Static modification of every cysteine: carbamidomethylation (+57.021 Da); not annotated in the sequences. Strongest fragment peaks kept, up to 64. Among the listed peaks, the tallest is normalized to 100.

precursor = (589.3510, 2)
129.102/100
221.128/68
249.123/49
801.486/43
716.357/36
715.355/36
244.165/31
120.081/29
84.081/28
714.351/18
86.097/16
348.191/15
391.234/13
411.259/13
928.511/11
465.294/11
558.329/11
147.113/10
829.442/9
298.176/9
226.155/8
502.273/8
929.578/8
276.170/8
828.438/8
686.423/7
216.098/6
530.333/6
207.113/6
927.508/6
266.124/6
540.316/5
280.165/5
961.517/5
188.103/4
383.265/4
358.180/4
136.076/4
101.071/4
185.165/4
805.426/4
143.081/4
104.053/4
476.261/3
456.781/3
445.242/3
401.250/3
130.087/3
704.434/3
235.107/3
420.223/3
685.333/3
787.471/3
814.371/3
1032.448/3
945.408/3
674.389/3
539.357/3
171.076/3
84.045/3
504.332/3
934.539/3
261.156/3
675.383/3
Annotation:
147.113  y1
244.165  y2
391.234  y3
704.434  y6
801.486  y7
401.250  y7++
929.578  y8
465.294  y8++
249.123  b2
674.389  b6
787.471  b7
934.539  b8
129.102  y1-H2O
130.087  y1-NH3
226.155  y2-H2O
686.423  y6-H2O
456.781  y8-NH3++
221.128  a2
276.170  internal FK
280.165  internal PTV-H2O
298.176  internal PTV
411.259  internal PTVI
558.329  internal PTVIF
84.081  immonium K-NH3
86.097  immonium L/I
120.081  immonium F
What it could be:
1. TFKPTVIFPK | almost certain
Modifications: none
Chemical formula: C59H92N12O13
Calculated mass: 1176.6907 Da
Bond coverage: 7 of 9
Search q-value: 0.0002
Protein match: Aspartate 1-decarboxylase (panD, D8DWA7)
Species: Segatella baroniae
Observed mass: 1176.687 Da
Order not fixed by the main ion series: T1-F2, T5-V6
Likely interfering peptide: FSMEYNFNK/2 at m/z 590.26, with b2 235.107, y2 261.156, y5 685.333, y6 814.371, y7 945.408, y8 1032.448

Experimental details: The sample is from Segatella baroniae B14. The proteins underwent trypsin digestion. The spectra come from Q Exactive HF, and fragmentation was by HCD.